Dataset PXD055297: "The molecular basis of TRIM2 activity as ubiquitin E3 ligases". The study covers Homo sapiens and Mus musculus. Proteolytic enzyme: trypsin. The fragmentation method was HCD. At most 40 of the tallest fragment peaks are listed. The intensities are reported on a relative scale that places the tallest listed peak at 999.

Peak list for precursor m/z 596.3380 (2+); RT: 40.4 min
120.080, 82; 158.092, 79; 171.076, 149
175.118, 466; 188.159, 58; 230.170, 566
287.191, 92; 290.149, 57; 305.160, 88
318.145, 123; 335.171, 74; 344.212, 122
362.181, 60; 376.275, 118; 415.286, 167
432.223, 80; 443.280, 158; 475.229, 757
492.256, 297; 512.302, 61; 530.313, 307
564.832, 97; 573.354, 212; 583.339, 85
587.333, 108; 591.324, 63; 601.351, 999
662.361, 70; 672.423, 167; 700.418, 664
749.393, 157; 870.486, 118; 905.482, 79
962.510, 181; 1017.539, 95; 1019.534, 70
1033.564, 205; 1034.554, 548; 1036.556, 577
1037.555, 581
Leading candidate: [TMT6plex]-GGVSAVP[Oxidation]GFR
Reliability: 75%
Observed mass: 1190.661 Da
Peak labels:
175.118  y1
492.256  y4
591.324  y5
662.361  y6
749.393  y7
905.482  y9
287.191  b1
344.212  b2
443.280  b3
530.313  b4
601.351  b5
700.418  b6
870.486  b8
158.092  y1-NH3
305.160  y2-NH3
362.181  y3-NH3
475.229  y4-NH3
512.302  b4-H2O
583.339  b5-H2O
415.286  a3
573.354  a5
672.423  a6
587.333  p-H2O++
171.076  int. P[Oxidation]G
318.145  int. P[Oxidation]GF
120.080  Imm-F
230.170  intact tag